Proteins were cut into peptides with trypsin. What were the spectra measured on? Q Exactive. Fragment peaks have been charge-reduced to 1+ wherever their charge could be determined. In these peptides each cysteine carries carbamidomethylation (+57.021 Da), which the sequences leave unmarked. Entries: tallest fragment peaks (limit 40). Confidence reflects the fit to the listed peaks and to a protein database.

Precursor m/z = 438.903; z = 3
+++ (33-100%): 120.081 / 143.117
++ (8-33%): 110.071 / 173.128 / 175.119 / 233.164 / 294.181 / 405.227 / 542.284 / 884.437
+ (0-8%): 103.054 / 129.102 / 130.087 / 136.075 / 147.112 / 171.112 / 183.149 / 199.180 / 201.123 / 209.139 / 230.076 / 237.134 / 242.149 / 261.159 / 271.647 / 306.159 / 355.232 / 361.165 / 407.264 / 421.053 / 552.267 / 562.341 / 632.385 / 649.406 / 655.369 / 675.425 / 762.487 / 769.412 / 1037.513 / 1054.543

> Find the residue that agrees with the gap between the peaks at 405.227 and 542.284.
The interval measures 137.057 and matches histidine (H), residue mass 137.059.

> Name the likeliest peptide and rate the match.
* FLGIDNIHVMR | very high, 99%

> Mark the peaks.
imm H = 110.071, imm F = 120.081, int LG-CO = 143.117, int LG = 171.112, y1 = 175.119, int HV-CO = 209.139, int DN = 230.076, a2 = 233.164, int HV = 237.134, b2 = 261.159, y4²⁺ = 271.647, y2 = 306.159, y3 = 405.227, y4 = 542.284, y5 = 655.369, y6 = 769.412, y7 = 884.437, y9-NH3 = 1037.513, y9 = 1054.543